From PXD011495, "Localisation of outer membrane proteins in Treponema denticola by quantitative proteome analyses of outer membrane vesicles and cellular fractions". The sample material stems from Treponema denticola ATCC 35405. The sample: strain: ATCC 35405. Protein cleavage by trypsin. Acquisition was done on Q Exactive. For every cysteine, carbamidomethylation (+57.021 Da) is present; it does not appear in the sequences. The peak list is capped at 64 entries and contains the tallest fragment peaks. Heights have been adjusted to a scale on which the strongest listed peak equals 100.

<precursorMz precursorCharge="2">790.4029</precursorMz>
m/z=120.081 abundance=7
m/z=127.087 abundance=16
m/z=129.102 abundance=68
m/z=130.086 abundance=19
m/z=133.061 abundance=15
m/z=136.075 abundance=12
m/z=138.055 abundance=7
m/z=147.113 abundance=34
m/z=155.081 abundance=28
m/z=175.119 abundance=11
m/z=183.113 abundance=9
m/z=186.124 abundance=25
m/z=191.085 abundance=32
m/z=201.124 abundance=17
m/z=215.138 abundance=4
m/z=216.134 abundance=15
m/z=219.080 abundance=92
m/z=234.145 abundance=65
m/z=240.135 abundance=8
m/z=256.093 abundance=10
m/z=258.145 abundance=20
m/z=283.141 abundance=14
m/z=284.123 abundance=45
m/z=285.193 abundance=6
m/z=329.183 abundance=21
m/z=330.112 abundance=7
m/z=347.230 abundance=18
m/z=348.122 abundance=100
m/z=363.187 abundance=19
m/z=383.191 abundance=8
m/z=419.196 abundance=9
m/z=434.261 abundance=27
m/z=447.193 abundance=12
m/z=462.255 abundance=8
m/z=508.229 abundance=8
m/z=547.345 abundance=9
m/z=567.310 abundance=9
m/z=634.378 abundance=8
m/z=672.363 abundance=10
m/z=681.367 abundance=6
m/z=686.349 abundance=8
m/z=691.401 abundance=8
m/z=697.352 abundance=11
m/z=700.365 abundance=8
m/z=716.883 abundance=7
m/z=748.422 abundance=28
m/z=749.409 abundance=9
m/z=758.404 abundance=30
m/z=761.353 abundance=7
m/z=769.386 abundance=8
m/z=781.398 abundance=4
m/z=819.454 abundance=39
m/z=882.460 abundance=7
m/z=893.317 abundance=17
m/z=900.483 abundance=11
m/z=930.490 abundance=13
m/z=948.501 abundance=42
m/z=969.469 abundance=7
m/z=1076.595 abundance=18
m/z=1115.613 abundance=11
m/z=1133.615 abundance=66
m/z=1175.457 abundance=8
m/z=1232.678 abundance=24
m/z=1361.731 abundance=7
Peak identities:
mz,ion
147.113,y1
234.145,y2
347.230,y3
434.261,y4
547.345,y5
634.378,y6
691.401,y7
748.422,y8
819.454,y9
948.501,y10
1076.595,y11
1133.615,y12
567.310,y12++
1232.678,y13
1361.731,y14
681.367,y14++
716.883,y15++
219.080,b2
348.122,b3
447.193,b4
761.353,b7
129.102,y1-H2O
130.086,y1-NH3
216.134,y2-H2O
930.490,y10-H2O
1115.613,y12-H2O
672.363,y14-H2O++
155.081,b2-CH4SO
284.123,b3-CH4SO
330.112,b3-H2O
383.191,b4-CH4SO
697.352,b7-CH4SO
969.469,b11-CH4SO
508.229,b11-H2O++
191.085,a2
419.196,a4
758.404,parent-CH4SO++
781.398,parent-H2O++
183.113,int(SL-H2O)
186.124,int(GK)
201.124,int(SL)
240.135,int(KE-H2O)
258.145,int(KE)
285.193,int(VGK)
329.183,int(KEA)
Match: M[Oxidation]AEVGKEAGGSLSLSK, probability 99%
Modified residues: oxidation on M1
Chemical formula: C65H114N18O25S
Calculated monoisotopic mass: 1578.7923 Da
Bond coverage: 15 of 15
From protein: Elongation factor Ts (tsf, P61339)
Measured neutral mass: 1578.791 Da